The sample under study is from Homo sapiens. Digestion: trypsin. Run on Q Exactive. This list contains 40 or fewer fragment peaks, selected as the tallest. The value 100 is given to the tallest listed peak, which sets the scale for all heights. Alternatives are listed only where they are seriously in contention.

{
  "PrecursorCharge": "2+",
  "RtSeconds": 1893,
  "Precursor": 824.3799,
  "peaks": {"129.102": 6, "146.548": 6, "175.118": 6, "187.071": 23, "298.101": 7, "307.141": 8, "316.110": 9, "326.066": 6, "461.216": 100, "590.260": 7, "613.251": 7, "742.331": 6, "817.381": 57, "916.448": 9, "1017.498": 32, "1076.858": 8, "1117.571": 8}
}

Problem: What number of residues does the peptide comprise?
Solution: Peptide length = 16 residues.

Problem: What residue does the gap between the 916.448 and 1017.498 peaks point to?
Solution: The match is threonine (T): gap 101.050, residue mass 101.048.

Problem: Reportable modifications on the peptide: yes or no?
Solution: Yes, list carbamidomethylation on C15.

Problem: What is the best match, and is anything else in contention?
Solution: GEESEVTVGGLEPGC(cam)K [firm, 99%]

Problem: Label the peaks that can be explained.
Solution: y4 at 461.216, y8 at 817.381, y10 at 1017.498, b2 at 187.071, y9 at 916.448, b3 at 316.110, y2 at 307.141, b6-H2O at 613.251, y5 at 590.260, b3-H2O at 298.101, y1-H2O at 129.102

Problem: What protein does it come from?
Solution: Tenascin-X (TNXB, P22105), residues 3000 to 3015.

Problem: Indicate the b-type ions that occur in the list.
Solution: b2 and b3.

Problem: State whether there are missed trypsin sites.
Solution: None were missed.

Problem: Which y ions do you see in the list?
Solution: y2, y4, y5, y8, y9 and y10.